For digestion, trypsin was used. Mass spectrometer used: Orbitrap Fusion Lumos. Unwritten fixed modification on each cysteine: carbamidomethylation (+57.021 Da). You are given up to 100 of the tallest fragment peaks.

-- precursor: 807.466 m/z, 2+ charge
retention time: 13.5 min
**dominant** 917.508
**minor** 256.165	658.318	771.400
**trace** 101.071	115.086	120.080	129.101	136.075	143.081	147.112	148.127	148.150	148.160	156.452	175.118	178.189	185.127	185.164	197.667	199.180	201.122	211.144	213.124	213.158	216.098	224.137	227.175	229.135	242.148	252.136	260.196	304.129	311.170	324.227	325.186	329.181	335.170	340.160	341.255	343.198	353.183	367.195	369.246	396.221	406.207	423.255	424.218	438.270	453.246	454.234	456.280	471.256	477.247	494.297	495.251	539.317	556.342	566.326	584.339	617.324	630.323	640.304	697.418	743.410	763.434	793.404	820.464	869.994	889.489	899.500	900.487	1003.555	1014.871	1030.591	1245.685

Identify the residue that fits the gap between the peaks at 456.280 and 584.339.
The spacing comes out at 128.059. That corresponds to glutamine (Q), residue mass 128.059.

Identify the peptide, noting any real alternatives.
AALLSQIPGPTAAYIK [very strong, 99%]

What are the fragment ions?
101.071 immonium Q
115.086 a(2)
129.101 y(1)-H2O
136.075 immonium Y
143.081 b(2)
147.112 y(1)
185.127 int(AL)
199.180 int(LL-CO)
201.122 int(LS)
211.144 int(IP)
216.098 int(SQ)
227.175 int(LL)
242.148 int(QI)
256.165 b(3)
260.196 y(2)
311.170 int(LSQ-H2O)
329.181 int(LSQ)
341.255 a(4)
353.183 int(PGPT)
369.246 b(4)
396.221 int(QIPG)
423.255 y(3)
424.218 int(PGPTA)
438.270 b(5)-H2O
456.280 b(5)
494.297 y(4)
556.342 a(6)
566.326 b(6)-H2O
584.339 b(6)
617.324 int(PTAAYI)
697.418 b(7)
763.434 y(7)
820.464 y(8)
899.500 y(9)-H2O
900.487 y(9)-NH3
917.508 y(9)
1030.591 y(10)
1245.685 y(12)